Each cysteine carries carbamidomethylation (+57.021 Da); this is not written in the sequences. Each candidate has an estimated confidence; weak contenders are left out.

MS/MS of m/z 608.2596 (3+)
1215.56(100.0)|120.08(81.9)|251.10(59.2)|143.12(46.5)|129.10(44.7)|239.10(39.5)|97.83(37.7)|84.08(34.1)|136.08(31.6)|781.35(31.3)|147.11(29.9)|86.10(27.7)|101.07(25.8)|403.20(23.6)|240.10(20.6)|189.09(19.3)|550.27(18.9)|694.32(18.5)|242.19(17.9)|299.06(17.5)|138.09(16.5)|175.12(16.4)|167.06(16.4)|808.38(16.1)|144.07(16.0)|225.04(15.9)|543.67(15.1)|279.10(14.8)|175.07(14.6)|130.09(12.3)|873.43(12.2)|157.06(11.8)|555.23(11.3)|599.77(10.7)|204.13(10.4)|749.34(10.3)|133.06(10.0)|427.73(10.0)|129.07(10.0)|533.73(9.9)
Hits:
1. SSDM[Oxidation]KEGGSFSSGFGNGR	90%
Formula: C73H111N23O30S
Precursor error: -1.0 ppm
Matched intensity: 25%
Bond coverage: 6 of 17
Protein's organism: Flavobacterium johnsoniae
Precursor neutral mass: 1821.757 Da
Order not fixed by the main ion series: D3-F10, S12-G13, G15-G17
Identified fragments:
m/z 175.12: y1
m/z 403.20: y4
m/z 550.27: y5
m/z 694.32: y7
m/z 781.35: y8
m/z 175.07: b2
m/z 157.06: b2-18
m/z 84.08: imm. K-17
m/z 120.08: imm. F

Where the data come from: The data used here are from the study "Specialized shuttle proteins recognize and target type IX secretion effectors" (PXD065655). Organism: Flavobacterium johnsoniae. Recorded for this sample: strain: CJ1827 (streptomycin-resistant derivative of ATCC 17061); material: cell lysate; medium: Casitone Yeast Extract (CYE); extract: anti-GFP co-immunoprecipitation after DSSO cross-linking. The protein sample was treated with trypsin for digestion. The mass spectrometer used for acquisition was Q Exactive Plus. Where isotope peaks gave a fragment's charge, it was converted to its singly charged m/z.